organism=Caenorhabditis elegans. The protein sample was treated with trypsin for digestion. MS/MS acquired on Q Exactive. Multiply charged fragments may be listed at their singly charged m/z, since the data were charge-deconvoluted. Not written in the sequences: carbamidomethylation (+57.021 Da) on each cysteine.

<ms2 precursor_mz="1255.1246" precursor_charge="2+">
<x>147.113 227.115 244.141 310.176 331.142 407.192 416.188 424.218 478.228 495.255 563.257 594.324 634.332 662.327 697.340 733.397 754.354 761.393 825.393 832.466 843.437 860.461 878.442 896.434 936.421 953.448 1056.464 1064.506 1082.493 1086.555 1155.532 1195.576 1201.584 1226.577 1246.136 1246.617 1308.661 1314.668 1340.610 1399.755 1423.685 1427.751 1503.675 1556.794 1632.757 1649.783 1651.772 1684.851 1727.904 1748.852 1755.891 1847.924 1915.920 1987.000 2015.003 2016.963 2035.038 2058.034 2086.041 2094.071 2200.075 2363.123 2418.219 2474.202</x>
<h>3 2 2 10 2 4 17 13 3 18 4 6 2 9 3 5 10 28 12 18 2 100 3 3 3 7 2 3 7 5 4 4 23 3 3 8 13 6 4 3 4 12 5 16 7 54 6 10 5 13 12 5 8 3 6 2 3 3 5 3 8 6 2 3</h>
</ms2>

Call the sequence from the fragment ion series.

The precursor sits at m/z 1255.1246 with charge 2+, so the neutral mass is 2508.235 Da.

y ladder, starting at 19.018 for water plus a proton, read from the C-terminus:
y1 147.113: +128.095 = K
y2 310.176: +163.063 = Y
y3 424.218: +114.042 = N
y4 495.255: +71.037 = A
y5 594.324: +99.069 = V
y6 754.354: +160.030 = C(+57.02)
y7 825.393: +71.039 = A
y8 953.448: +128.055 = Q
y9 1082.493: +129.045 = E
y10 1195.576: +113.083 = L/I
y11 1308.661: +113.085 = L/I
y12 1423.685: +115.024 = D
y14 1649.783: +226.098 = tentatively E + P, order unknown
y15 1748.852: +99.069 = V
y16 1847.924: +99.072 = V
y18 2094.071: +246.147 = tentatively F + V, order unknown
Gap from the last y ion to MH+: 415.17 = a gap, left open

The b series is read from the N-terminus and starts from a proton (1.007):
b2 244.141: +243.134 = tentatively D + K, or R + S, order unknown
b4 416.188: +172.047 = tentatively D + G, order unknown
b5 563.257: +147.069 = F
b6 662.327: +99.070 = V
b7 761.393: +99.066 = V
b8 860.461: +99.068 = V
b10 1086.555: +226.094 = tentatively E + P, order unknown
b11 1201.584: +115.029 = D
b12 1314.668: +113.084 = L/I
b13 1427.751: +113.083 = L/I
b14 1556.794: +129.043 = E
b15 1684.851: +128.057 = Q
b16 1755.891: +71.040 = A
b17 1915.920: +160.029 = C(+57.02)
b18 2015.003: +99.083 = V
b19 2086.041: +71.038 = A
b20 2200.075: +114.034 = N
b21 2363.123: +163.048 = Y
Gap between the last b ion and the whole peptide (MH+, less water): 128.11 = K

So far the sequence reads <gap 243.134><gap 172.047>FVVV<gap 226.094>DLLEQACVANYK, with masses in place of the unread parts. Each L may be isoleucine.

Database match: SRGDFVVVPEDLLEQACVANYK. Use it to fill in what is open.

- SR: calculated 243.133, observed 243.134
- GD: calculated 172.048, observed 172.047
- PE: calculated 226.095, observed 226.094
Whole peptide: calculated 2508.232 Da, measured 2508.235.

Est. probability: 0.99
Fragment annotation: 147.113 (y1) | 227.115 (b2-NH3) | 244.141 (b2) | 310.176 (y2) | 331.142 (int(ACV)) | 407.192 (y3-NH3) | 416.188 (b4) | 424.218 (y3) | 478.228 (y4-NH3) | 495.255 (y4) | 563.257 (b5) | 594.324 (y5) | 634.332 (a6) | 662.327 (b6) | 697.340 (int(PEDLLE)) | 733.397 (a7) | 754.354 (y6) | 761.393 (b7) | 825.393 (y7) | 832.466 (a8) | 843.437 (b8-NH3) | 860.461 (b8) | 878.442 (b16^2) | 936.421 (y8-NH3) | 953.448 (y8) | 1082.493 (y9) | 1086.555 (b10) | 1195.576 (y10) | 1201.584 (b11) | 1246.617 (p-NH3^2) | 1308.661 (y11) | 1314.668 (b12) | 1399.755 (a13) | 1423.685 (y12) | 1427.751 (b13) | 1556.794 (b14) | 1632.757 (y14-NH3) | 1649.783 (y14) | 1684.851 (b15) | 1727.904 (a16) | 1748.852 (y15) | 1755.891 (b16) | 1847.924 (y16) | 1915.920 (b17) | 1987.000 (a18) | 2015.003 (b18) | 2058.034 (a19) | 2086.041 (b19) | 2094.071 (y18) | 2200.075 (b20) | 2363.123 (b21)